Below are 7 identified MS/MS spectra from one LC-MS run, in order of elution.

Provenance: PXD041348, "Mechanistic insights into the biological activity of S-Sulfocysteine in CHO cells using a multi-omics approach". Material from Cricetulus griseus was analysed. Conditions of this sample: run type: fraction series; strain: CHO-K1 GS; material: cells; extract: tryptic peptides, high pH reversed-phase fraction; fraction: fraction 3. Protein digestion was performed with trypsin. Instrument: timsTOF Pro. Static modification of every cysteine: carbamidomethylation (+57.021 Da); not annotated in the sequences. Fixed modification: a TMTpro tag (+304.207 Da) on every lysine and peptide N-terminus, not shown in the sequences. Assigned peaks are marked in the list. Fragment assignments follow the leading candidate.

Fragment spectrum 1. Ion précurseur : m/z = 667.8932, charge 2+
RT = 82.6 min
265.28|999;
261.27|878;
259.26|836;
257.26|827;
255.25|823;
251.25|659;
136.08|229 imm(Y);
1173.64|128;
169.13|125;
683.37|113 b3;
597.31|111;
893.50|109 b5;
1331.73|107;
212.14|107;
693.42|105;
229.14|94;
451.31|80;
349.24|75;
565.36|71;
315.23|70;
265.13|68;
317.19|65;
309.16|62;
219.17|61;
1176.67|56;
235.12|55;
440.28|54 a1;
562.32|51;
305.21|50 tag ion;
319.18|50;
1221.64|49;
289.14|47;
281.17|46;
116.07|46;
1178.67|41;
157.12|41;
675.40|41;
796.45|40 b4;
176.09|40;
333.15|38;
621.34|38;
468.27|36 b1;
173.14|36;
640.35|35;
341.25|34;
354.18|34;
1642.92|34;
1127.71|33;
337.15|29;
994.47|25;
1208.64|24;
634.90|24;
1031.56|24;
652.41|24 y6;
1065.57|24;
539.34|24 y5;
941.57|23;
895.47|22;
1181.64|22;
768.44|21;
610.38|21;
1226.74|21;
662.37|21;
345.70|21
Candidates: {"YSQLPVAPR": "90%"}
Mass error: +3.0 ppm

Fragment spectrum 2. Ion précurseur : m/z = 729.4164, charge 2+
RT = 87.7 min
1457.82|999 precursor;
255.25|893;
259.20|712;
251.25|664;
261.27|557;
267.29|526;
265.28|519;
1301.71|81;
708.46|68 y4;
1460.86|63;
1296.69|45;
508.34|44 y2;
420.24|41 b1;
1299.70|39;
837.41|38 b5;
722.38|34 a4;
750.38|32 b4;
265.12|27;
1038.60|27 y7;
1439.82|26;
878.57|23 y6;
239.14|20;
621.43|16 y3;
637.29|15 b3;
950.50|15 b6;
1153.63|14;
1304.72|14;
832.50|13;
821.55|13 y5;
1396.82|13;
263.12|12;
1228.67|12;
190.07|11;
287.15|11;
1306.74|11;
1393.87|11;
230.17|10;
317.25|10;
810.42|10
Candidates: {"DCGLSLGK": "90%"}
Mass error: -1.5 ppm
Species: Cricetulus griseus

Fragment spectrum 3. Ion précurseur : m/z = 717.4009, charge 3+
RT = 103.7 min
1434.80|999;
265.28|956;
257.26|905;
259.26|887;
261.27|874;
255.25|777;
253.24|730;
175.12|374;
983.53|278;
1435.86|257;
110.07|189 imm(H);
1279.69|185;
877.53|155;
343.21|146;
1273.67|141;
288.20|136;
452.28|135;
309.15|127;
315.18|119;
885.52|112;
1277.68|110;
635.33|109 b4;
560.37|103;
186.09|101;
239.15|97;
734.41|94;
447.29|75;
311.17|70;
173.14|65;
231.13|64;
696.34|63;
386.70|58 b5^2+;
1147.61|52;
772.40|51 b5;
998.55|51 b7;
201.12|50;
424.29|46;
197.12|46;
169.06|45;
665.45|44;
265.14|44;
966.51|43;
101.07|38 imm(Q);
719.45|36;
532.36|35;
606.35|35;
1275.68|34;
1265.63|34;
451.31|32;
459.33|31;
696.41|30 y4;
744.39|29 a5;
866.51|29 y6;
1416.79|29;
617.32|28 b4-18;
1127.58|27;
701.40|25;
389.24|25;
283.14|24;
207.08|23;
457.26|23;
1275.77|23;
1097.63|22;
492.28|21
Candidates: {"DGASHLIQSAGLGGMK": "90%"}
Mass error: -0.1 ppm
Probably mixed in: FPGQLNADLR/2 at m/z 717.90, with y1 175.12, y2 288.20, b3 606.35, y6 701.40, b4 734.41, y9 983.53, b8 1147.61

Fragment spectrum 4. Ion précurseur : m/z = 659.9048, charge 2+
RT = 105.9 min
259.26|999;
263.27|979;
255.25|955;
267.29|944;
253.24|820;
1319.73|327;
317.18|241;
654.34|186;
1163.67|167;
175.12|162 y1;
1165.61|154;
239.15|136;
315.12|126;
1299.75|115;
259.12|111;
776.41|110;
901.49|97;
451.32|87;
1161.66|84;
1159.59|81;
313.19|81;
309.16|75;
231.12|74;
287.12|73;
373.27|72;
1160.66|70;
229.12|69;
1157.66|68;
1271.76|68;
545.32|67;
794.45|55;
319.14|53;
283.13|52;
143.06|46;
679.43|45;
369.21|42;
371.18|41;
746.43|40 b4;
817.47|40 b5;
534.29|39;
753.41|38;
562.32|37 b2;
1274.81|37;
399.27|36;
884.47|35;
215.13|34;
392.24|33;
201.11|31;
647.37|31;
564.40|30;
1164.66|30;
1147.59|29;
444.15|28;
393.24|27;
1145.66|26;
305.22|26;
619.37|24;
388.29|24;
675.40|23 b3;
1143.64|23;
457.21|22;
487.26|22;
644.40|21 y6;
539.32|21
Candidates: {"QELAALTLR": "90%"}
Mass error: +0.7 ppm
Species: Cricetulus griseus
Probably mixed in: DNLEWLAR/2 at m/z 660.86, with y4 545.32, b3 647.37, b4 776.41, y7 901.49

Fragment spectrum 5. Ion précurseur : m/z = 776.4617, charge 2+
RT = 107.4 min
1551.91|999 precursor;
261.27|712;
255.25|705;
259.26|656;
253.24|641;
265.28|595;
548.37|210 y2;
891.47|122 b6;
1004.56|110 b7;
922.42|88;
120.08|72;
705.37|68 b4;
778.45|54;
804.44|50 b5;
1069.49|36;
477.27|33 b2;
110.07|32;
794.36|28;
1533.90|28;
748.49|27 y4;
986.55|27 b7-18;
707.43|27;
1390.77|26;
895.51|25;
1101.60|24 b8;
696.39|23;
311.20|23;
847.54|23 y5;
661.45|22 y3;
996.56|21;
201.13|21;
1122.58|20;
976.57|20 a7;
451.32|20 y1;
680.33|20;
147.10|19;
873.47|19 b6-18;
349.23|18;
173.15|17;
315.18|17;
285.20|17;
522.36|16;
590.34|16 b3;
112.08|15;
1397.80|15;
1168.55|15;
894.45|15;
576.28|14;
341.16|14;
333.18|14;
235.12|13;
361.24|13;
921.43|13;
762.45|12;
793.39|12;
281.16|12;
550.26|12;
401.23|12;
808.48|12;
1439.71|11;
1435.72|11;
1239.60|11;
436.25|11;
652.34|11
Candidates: {"GDLDVSIPK": "90%"}
Mass error: -4.9 ppm

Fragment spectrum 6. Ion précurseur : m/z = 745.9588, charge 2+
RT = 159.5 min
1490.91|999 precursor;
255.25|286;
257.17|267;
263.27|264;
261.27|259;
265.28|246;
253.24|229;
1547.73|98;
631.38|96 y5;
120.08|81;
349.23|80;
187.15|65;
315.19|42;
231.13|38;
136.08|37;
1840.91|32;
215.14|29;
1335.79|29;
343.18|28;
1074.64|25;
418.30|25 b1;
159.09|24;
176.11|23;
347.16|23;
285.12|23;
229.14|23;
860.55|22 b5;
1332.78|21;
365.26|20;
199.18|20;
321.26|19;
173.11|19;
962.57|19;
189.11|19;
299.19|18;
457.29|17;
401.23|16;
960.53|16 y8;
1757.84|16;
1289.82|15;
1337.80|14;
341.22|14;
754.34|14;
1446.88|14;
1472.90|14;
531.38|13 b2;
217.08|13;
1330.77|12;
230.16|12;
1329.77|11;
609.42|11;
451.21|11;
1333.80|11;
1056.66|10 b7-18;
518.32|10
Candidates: {"LLTLDTLLER": "90%"}
Mass error: -0.7 ppm

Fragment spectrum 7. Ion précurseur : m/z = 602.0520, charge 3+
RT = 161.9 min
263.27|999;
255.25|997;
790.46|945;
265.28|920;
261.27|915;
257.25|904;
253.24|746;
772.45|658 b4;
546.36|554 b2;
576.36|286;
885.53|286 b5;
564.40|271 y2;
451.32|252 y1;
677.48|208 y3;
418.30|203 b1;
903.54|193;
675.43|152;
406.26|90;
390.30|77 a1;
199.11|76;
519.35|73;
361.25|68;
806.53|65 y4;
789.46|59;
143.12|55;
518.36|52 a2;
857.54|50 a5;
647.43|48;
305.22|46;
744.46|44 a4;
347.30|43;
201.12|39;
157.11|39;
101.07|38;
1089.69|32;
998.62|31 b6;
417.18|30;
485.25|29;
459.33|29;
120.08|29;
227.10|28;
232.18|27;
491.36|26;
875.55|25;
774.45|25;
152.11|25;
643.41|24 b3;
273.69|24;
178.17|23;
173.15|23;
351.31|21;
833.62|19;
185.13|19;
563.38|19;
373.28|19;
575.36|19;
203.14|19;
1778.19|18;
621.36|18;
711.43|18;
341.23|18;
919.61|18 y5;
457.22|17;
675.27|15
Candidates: {"IQPEILELIK": "99%"}
Mass error: -1.4 ppm